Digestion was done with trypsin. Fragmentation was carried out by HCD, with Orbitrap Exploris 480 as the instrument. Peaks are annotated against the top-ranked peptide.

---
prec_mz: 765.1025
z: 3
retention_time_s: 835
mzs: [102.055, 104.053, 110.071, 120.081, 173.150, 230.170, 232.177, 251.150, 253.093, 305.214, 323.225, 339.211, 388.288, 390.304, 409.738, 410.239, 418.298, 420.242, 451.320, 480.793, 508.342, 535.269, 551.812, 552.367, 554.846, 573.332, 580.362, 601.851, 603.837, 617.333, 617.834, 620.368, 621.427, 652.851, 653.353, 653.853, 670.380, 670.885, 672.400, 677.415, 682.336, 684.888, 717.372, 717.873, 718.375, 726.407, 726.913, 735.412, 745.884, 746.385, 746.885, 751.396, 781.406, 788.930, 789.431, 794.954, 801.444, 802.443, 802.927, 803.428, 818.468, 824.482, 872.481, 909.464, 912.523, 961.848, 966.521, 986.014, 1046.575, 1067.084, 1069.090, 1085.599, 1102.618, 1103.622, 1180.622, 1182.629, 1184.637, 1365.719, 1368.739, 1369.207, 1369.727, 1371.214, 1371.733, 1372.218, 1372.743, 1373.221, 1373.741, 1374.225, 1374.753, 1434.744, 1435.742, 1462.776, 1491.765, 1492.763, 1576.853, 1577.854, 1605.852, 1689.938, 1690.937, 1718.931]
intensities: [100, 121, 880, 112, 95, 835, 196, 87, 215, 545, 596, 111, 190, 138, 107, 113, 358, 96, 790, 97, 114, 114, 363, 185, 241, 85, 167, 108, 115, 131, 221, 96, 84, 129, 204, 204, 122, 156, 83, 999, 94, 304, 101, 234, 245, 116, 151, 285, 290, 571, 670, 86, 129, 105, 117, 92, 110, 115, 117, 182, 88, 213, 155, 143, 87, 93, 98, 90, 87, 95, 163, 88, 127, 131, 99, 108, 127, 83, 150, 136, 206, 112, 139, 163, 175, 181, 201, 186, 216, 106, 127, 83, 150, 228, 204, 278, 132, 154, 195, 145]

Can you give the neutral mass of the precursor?
A neutral mass of 2292.286 Da follows from (m/z − 1.00728) × 3.

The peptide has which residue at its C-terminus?
K, lysine.

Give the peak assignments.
[(451.320, "y(1)"), (580.362, "y(2)"), (677.415, "y(3)"), (339.211, "y(3)++"), (824.482, "y(4)"), (418.298, "b(1)"), (554.846, "b(4)++"), (620.368, "b(5)++"), (684.888, "b(6)++"), (735.412, "b(7)++"), (726.407, "b(7)-H2O++"), (390.304, "a(1)"), (102.055, "immonium E"), (104.053, "immonium M"), (120.081, "immonium F"), (305.214, "intact tag"), (726.913, "b(7)-H2O++ 13C")]

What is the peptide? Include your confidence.
(+304.21)-IK(+304.21)EEMETFPEK(+304.21)
Match probability: 99%

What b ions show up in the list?
b1, b4, b5, b6 and b7.

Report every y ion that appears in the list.
y1, y2, y3 and y4.

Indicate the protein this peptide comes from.
Proteasome assembly chaperone 4 (Psmg4, P0C7N9), residues 112 to 122.

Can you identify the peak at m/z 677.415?
The annotation at m/z 677.415 is y(3), which stands for the last 3 residues (PEK), charge 1+.